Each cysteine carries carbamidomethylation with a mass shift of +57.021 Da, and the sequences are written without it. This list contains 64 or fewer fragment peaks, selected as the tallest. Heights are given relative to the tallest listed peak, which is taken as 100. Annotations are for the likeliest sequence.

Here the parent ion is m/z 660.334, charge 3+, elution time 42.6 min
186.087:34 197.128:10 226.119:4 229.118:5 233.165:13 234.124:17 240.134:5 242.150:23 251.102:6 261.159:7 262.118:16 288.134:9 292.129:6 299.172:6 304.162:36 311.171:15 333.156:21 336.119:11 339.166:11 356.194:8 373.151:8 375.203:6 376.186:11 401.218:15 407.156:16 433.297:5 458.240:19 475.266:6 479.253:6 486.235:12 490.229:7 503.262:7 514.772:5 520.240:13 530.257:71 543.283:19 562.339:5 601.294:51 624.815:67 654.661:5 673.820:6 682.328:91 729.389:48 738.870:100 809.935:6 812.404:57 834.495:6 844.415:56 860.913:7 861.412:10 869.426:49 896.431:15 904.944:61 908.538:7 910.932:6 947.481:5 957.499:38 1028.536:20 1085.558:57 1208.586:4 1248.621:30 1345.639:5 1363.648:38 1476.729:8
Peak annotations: y13²⁺ at 738.870, y12²⁺ at 682.328, y4 at 530.257, y11²⁺ at 624.815, y16²⁺ at 904.944, y10 at 1085.558, y14²⁺ at 812.404, y7 at 844.415, y5 at 601.294, y15²⁺ at 869.426, y6 at 729.389, y12 at 1363.648, y8 at 957.499, y2 at 304.162, int. AN at 186.087, y11 at 1248.621, b3 at 242.150, int. ANF at 333.156, y9 at 1028.536, y10²⁺ at 543.283, int. NF-CO at 234.124, int. NF at 262.118, int. DYGA at 407.156, y16-NH3²⁺ at 896.431, int. FL-CO at 233.165, b5-NH3 at 486.235, int. FLD at 376.186, int. DYG at 336.119, b4-NH3 at 339.166, y15-NH3²⁺ 13C at 861.412, y13 at 1476.729, b4 at 356.194, b5 at 503.262, int. FL at 261.159, int. NFLD at 490.229, y15-NH3²⁺ at 860.913, a5 at 475.266, int. LAN at 299.172, y12-NH3²⁺ at 673.820, y8²⁺ at 479.253, int. NFL at 375.203, int. YGA at 292.129, y9²⁺ at 514.772, p-NH3³⁺ at 654.661, int. LD at 229.118, y12-H2O at 1345.639
Putative peptide: GLANFLDYGAIDKAPEER
Conf.: near certain, 99%
Formula: C88H135N23O29; Theoretical neutral mass: 1977.9796 Da; Intensity explained: 89%; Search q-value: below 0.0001; From protein: Elongation factor Tu (CTHT_0065730, G0SGB5); Residues: 82-99; Precursor neutral mass: 1977.980 Da

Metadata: The material is from Thermochaetoides thermophila. Conditions of this sample: material: purified mitochondrial complex I. Protease used: trypsin. Acquisition: HCD on Orbitrap Fusion Lumos.